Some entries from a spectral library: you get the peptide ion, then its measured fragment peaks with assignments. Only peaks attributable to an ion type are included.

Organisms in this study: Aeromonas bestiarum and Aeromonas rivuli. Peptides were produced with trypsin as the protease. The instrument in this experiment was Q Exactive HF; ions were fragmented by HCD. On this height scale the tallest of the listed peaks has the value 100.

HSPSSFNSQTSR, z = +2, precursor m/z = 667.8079
120.08,"2" "immonium F"
157.10,"6" "SP-CO internal"
158.09,"2" "y1-NH3"
167.08,"4" "SP-H2O internal"
175.12,"8" "y1"
185.09,"5" "SP internal"
197.10,"21" "a2"
207.09,"8" "b2-H2O"
225.10,"100" "b2"
262.15,"2" "y2"
578.29,"2" "y5"
692.33,"3" "y6"
839.40,"2" "y7"
926.43,"3" "y8"
1013.46,"3" "y9"
1092.51,"2" "y10-H2O"
1093.50,"2" "y10-NH3"
1110.52,"28" "y10"
1197.55,"5" "y11"
How sure: 99%

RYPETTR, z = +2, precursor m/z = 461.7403
129.11,"3" "a1"
136.08,"12" "immonium Y"
157.11,"38" "y1-H2O"
158.09,"36" "y1-NH3"
175.12,"100" "y1"
199.11,"4" "PE-CO internal"
203.10,"3" "TT internal"
227.10,"4" "PE internal"
233.13,"18" "YP-CO internal"
259.14,"9" "y2-NH3"
261.12,"6" "YP internal"
292.18,"10" "a2"
303.15,"12" "b2-NH3"
320.17,"13" "b2"
377.21,"18" "y3"
518.27,"6" "a4"
546.27,"13" "b4"
586.29,"4" "y5-NH3"
603.31,"26" "y5"
629.30,"4" "b5-H2O"
647.32,"4" "b5"
720.36,"4" "a6"
748.36,"4" "b6"
766.37,"11" "y6"
How sure: 99%

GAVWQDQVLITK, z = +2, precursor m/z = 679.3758
129.07,"9" "b2"
129.10,"27" "y1-H2O"
130.09,"9" "y1-NH3"
147.11,"24" "y1"
159.09,"100" "immonium W"
228.13,"14" "b3"
230.15,"8" "y2-H2O"
244.09,"9" "QD internal"
248.16,"32" "y2"
258.16,"5" "VW-CO internal"
286.15,"6" "VW internal"
315.14,"13" "WQ internal"
343.16,"9" "DQV internal"
361.24,"11" "y3"
474.33,"8" "y4"
701.46,"5" "y6"
816.48,"7" "y7"
927.50,"9" "y8-NH3"
How sure: 99%

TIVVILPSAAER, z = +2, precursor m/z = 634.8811
171.15,"15" "VV-CO internal"
175.12,"22" "y1"
185.16,"6" "IV-CO internal"
187.14,"100" "a2"
199.14,"18" "VV internal"
213.16,"9" "IV internal"
215.14,"76" "b2"
296.20,"6" "b3-H2O"
312.23,"10" "IVV internal"
314.21,"32" "b3"
395.27,"4" "b4-H2O"
413.28,"9" "b4"
630.32,"39" "y6"
743.40,"11" "y7"
856.49,"15" "y8"
955.56,"7" "y9"
1054.63,"6" "y10"
How sure: 99%

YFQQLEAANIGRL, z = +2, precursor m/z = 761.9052
120.08,"100" "immonium F"
136.08,"62" "immonium Y"
242.15,"4" "QL internal"
243.13,"6" "LE internal"
257.12,"10" "QQ internal"
276.14,"8" "FQ internal"
283.14,"34" "a2"
288.20,"4" "y2"
311.14,"8" "b2"
314.17,"4" "LEA internal"
345.23,"12" "y3"
349.21,"4" "y7-NH3++"
439.20,"4" "b3"
572.36,"4" "y5"
643.39,"5" "y6"
714.43,"8" "y7"
825.46,"4" "y8-H2O"
843.47,"12" "y8"
956.56,"7" "y9"
1084.62,"5" "y10"
How sure: 99%